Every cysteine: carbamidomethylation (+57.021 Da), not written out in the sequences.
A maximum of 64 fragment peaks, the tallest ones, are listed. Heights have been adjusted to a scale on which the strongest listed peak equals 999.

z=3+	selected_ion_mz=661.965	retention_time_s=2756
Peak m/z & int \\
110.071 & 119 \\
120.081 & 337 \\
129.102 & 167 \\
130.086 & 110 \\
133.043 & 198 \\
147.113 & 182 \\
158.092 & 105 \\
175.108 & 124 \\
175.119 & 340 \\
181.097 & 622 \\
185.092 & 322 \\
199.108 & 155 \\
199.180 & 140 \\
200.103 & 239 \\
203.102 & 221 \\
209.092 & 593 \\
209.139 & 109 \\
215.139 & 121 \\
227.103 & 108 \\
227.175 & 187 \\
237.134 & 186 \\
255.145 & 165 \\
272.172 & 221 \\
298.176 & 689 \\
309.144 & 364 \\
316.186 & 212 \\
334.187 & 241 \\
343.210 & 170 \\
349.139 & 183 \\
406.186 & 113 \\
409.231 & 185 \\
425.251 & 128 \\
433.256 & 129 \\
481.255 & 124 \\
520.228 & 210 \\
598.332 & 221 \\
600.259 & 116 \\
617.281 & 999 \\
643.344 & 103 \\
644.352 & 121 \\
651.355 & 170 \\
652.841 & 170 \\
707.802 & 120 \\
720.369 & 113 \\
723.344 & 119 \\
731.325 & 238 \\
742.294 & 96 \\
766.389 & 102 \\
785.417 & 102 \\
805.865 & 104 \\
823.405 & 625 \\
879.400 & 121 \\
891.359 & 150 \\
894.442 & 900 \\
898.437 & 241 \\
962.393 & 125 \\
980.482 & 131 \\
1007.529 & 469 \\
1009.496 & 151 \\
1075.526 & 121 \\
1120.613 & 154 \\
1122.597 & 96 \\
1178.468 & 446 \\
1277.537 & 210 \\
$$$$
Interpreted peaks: 175.119 y1; 406.186 y3; 520.228 y4; 617.281 y5; 309.144 y5^2; 731.325 y6; 891.359 y7; 962.393 y8; 1178.468 y10; 1277.537 y11; 707.802 y12^2; 805.865 y14^2; 879.400 y15^2; 227.103 b2; 158.092 y1-NH3; 600.259 y5-NH3; 209.092 b2-H2O; 1075.526 b10-H2O; 199.108 a2; 334.187 int(PVH); 433.256 int(PVHV); 481.255 int(FPVH); 110.071 imm. H; 120.081 imm. F; 133.043 imm. C(cam)
Matches:
1) [+42.0106]-SPFPVHVSEACNPNACR [99%]
Calculated monoisotopic mass: 1982.8727 Da; Explained intensity: 40%; Cleavages seen: 12 of 16; Protein match: Filamin-C (FLNC, Q14315); Residues: 462-478; Precursor neutral mass: 1982.873 Da

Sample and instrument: Organism: Homo sapiens. The sample: clinical group: histologically normal; time: adult; material: prostate; extract: SDS-PAGE gel protein fractionation; method: gel fractionation, LTQ Orbitrap Elite; fraction: 04. The protein sample was treated with trypsin for digestion. Fragmentation was done with HCD.